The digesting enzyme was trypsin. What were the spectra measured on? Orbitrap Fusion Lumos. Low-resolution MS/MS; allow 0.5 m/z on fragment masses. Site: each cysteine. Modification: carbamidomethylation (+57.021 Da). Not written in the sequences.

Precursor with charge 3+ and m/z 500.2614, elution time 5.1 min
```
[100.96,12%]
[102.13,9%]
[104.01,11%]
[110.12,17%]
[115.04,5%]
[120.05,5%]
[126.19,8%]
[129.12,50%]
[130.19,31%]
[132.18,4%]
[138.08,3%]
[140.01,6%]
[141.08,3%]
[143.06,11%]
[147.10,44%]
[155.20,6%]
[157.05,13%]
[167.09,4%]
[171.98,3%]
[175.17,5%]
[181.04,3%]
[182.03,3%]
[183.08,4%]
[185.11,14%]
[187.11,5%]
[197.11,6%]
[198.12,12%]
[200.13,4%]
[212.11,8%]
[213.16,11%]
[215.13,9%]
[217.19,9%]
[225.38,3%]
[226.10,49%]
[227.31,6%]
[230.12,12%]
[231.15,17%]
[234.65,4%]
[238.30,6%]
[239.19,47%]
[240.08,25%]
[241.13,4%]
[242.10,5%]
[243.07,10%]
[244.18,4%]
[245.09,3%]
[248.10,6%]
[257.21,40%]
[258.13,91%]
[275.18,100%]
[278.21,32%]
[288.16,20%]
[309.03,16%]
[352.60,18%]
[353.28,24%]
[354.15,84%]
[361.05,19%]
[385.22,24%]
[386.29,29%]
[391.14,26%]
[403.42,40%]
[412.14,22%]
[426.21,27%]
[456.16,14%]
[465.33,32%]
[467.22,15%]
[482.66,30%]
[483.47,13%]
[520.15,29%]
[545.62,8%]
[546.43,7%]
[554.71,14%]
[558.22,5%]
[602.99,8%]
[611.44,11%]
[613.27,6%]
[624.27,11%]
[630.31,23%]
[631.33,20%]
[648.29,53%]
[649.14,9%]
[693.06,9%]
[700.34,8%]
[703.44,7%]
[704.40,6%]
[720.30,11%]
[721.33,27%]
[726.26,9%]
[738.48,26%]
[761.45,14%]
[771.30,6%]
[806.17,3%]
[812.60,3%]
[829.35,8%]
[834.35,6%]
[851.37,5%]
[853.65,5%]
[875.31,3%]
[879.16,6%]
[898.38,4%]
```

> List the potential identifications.
TKHEQNIQELMK (0.99)

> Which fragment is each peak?
648.29,y5+
129.12,y1-H2O+
147.10,y1+
278.21,y2+
520.15,y4+
426.21,b7++
391.14,y3+
738.48,b6+
630.31,y5-H2O+
110.12,immonium H
761.45,y6+
554.71,b9++
230.12,b2+
624.27,b5+
213.16,b2-NH3+
104.01,immonium M
611.44,b10++
649.14,y5+ isotope
212.11,b2-H2O+
851.37,b7+
875.31,y7+